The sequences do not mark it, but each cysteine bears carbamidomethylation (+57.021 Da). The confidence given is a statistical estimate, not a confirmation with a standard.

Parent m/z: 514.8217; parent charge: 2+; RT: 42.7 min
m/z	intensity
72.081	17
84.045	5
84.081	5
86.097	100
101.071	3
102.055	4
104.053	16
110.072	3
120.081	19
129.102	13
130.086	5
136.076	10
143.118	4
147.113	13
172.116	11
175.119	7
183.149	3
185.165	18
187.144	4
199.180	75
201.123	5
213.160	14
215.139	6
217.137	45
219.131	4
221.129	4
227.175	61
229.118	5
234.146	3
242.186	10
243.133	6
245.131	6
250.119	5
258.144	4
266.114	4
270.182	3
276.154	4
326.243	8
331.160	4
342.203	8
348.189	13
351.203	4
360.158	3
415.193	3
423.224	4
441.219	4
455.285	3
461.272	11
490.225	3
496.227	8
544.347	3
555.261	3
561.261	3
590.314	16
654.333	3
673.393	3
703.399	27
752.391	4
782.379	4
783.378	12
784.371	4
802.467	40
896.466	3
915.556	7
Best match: ILVLEINSK - secure
Modified residues: none | Elemental formula: C47H85N11O14 | Precursor error: +1.1 ppm | Source protein: Uncharacterized protein (PSYICH_LOCUS333, A0A9P0G6H4) | Position in protein: 127-135 | Species: Psylliodes chrysocephalus | Observed mass: 1027.629 Da | Residues whose order the peaks leave open: none
Peak identities: 86.10 (imm(L/I)), 199.18 (a_2), 227.18 (b_2), 802.47 (y_7), 703.40 (y_6), 185.17 (int. LV-CO), 72.08 (imm(V)), 590.31 (y_5), 213.16 (int. LV), 129.10 (y_1-H2O), 147.11 (y_1), 348.19 (y_3), 461.27 (y_4), 342.20 (int. VLE), 326.24 (b_3), 915.56 (y_8), 243.13 (int. LE), 215.14 (int. LE-CO), 130.09 (y_1-NH3), 84.08 (imm(K-NH3)), 84.05 (imm(E-H2O)), 102.06 (imm(E)), 331.16 (y_3-NH3), 455.29 (int. LVLE), 234.15 (y_2)

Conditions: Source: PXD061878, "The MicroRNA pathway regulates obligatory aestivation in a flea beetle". Derived from Psylliodes chrysocephalus. Peptides were produced with trypsin as the protease. MS/MS on Q Exactive, fragmentation by HCD.